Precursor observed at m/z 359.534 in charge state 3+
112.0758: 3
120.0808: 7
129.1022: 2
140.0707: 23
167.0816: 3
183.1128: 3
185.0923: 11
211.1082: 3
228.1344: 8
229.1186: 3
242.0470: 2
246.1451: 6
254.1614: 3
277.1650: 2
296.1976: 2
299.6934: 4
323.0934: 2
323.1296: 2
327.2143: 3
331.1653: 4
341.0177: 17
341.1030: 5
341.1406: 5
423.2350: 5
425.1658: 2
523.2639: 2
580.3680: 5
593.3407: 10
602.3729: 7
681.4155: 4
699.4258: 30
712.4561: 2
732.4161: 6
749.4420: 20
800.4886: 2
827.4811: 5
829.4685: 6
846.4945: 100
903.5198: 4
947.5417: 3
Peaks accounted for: 846.4945 is y7+; 749.4420 is y6+; 593.3407 is y5+; 120.0808 is immonium F; 829.4685 is y7-NH3+; 732.4161 is y6-NH3+; 423.2350 is y3+; 580.3680 is PRGLR internal; 681.4155 is PRGLRT internal; 254.1614 is PR internal; 947.5417 is y8+; 327.2143 is RGL internal; 523.2639 is b5-H2O+
Leading candidate: ETPRGLRTF
Estimated probability: 99%
Elemental formula: C47H77N15O14
Bonds covered: 5 of 8
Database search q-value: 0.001
Protein: Large ribosomal subunit protein uL3 (RPL3, P39023)
Residues: 94-102
Stretches of unproven order: G5-L6, R7-F9

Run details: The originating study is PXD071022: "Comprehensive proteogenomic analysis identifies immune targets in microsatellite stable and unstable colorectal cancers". Source species: Homo sapiens. These are peptides measured without any protease digest. MS/MS acquired on Orbitrap Ascend.